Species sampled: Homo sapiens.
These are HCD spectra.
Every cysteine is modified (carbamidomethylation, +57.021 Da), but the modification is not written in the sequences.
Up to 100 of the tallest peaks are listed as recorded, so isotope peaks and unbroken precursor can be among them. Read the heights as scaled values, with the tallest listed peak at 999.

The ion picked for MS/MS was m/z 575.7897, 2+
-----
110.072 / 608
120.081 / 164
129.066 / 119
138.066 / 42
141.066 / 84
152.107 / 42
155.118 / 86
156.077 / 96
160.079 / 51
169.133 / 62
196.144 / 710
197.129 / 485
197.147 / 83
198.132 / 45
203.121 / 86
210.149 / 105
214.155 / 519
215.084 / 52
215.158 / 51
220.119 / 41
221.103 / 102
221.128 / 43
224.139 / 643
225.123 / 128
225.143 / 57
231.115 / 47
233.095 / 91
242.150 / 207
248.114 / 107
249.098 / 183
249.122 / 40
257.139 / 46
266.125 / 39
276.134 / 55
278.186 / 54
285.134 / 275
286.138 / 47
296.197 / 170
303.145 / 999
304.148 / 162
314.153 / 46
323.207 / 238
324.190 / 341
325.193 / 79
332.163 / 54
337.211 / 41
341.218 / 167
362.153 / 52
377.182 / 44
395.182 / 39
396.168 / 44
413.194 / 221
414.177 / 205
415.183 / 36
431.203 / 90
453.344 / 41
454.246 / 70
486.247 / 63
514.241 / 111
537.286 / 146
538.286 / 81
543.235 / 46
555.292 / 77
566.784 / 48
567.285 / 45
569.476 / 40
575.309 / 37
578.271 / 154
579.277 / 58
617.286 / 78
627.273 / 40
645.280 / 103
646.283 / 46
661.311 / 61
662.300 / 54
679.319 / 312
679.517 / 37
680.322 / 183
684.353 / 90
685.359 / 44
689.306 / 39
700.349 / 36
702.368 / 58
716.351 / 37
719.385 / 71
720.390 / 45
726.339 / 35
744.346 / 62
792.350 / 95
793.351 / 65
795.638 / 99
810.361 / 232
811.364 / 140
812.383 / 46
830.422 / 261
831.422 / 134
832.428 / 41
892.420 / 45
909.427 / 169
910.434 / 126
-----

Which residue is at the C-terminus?
F (phenylalanine).

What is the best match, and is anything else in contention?
QLVMTFQHF
How sure: near certain, 99%
Could also be: none found

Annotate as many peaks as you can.
303.15 (y2) | 431.20 (y3) | 578.27 (y4) | 679.32 (y5) | 810.36 (y6) | 909.43 (y7) | 242.15 (b2) | 341.22 (b3) | 285.13 (y2-H2O) | 413.19 (y3-H2O) | 414.18 (y3-NH3) | 661.31 (y5-H2O) | 792.35 (y6-H2O) | 224.14 (b2-H2O) | 225.12 (b2-NH3) | 323.21 (b3-H2O) | 324.19 (b3-NH3) | 454.25 (b4-H2O) | 555.29 (b5-H2O) | 702.37 (b6-H2O) | 830.42 (b7-H2O) | 214.16 (a2) | 566.78 (p-H2O²⁺) | 203.12 (internal VM-CO) | 215.08 (internal MT-H2O) | 221.13 (internal TF-CO) | 231.12 (internal VM) | 233.10 (internal MT) | 249.12 (internal TF) | 266.13 (internal QH) | 276.13 (internal FQ) | 314.15 (internal VMT-H2O) | 332.16 (internal VMT) | 377.18 (internal TFQ) | 514.24 (internal TFQH) | 110.07 (imm. H) | 120.08 (imm. F) | 215.16 (a2 13C) | 225.14 (b2-H2O 13C) | 286.14 (y2-H2O 13C) | 304.15 (y2 13C) | 325.19 (b3-NH3 13C) | 415.18 (y3-NH3 13C) | 567.29 (p-H2O²⁺ 13C) | 579.28 (y4 13C) | 680.32 (y5 13C) | 793.35 (y6-H2O 13C) | 811.36 (y6 13C) | 831.42 (b7-H2O 13C) | 832.43 (b7-H2O 13C2) | 910.43 (y7 13C)